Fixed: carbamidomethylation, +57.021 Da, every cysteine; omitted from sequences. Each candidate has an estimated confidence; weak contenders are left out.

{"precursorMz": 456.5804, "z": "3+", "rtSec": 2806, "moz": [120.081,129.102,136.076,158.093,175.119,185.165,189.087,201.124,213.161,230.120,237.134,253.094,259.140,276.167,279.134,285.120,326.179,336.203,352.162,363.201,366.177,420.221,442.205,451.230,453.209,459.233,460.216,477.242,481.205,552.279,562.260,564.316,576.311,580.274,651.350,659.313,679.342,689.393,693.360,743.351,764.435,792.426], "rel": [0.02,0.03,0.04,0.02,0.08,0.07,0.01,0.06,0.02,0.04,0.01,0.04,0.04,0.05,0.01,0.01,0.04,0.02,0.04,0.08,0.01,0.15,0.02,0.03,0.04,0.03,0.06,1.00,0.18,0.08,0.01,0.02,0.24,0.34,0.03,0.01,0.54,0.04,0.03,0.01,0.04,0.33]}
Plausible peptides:
1. DIDHVVLVGGSTR, almost certain
Mods: none | Calculated monoisotopic mass: 1366.7205 Da | Intensity explained: 94% | Bonds covered: 9 of 12 | Neutral mass: 1366.719 Da
Matched peaks: 175.119 -> y1, 276.167 -> y2, 363.201 -> y3, 420.221 -> y4, 477.242 -> y5, 576.311 -> y6, 689.393 -> y7, 481.205 -> b4, 580.274 -> b5, 679.342 -> b6, 792.426 -> b7, 158.093 -> y1-NH3, 259.140 -> y2-NH3, 459.233 -> y5-H2O, 460.216 -> y5-NH3, 230.120 -> y5-H2O++, 562.260 -> b5-H2O, 201.124 -> a2, 453.209 -> a4, 552.279 -> a5, 651.350 -> a6, 764.435 -> a7, 185.165 -> int. VL-CO, 189.087 -> int. ST, 213.161 -> int. VL, 237.134 -> int. HV, 253.094 -> int. DH, 336.203 -> int. HVV, 352.162 -> int. DHV, 366.177 -> int. IDH, 451.230 -> int. DHVV

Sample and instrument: Digestion: trypsin. Tandem mass spectra were obtained on Q Exactive by means of HCD fragmentation.